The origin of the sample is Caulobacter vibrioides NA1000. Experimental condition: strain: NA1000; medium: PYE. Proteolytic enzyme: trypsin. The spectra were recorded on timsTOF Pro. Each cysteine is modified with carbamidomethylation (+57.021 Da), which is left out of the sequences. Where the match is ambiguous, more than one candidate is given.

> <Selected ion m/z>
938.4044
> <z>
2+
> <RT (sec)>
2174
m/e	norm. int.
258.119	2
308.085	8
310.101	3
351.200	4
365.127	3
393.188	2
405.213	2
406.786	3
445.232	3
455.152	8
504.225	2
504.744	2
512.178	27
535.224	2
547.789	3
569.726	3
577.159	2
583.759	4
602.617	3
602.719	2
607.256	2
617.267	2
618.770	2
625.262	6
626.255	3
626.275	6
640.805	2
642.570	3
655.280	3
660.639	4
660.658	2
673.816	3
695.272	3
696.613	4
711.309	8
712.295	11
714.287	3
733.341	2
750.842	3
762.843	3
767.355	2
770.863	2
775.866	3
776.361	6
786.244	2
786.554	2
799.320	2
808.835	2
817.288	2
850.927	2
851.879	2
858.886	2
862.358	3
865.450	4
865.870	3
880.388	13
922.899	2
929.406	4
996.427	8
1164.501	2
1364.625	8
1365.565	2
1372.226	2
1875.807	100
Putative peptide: LGICGEHGGDPASIGFCE
ID confidence: fairly high, 90%
PTMs: only the fixed ones
Elemental formula: C78H118N22O28S2
Error: +0.8 ppm
Intensity explained: 34%
Protein's organism: Caulobacter vibrioides
Neutral mass: 1874.794 Da
Cleavage: one end was not made by the enzyme
Labelled peaks: 308.085 (y2); 365.127 (internal GFC); 405.213 (internal SIGF); 455.152 (y3); 512.178 (y4); 607.256 (y5-H2O); 617.267 (b13-H2O²⁺); 625.262 (y5); 626.275 (b13²⁺); 673.816 (b14-H2O²⁺); 712.295 (y6); 767.355 (b7); 775.866 (b16-H2O²⁺); 880.388 (y8); 929.406 (precursor-H2O²⁺); 996.427 (b10); 1164.501 (b12); 1364.625 (b14)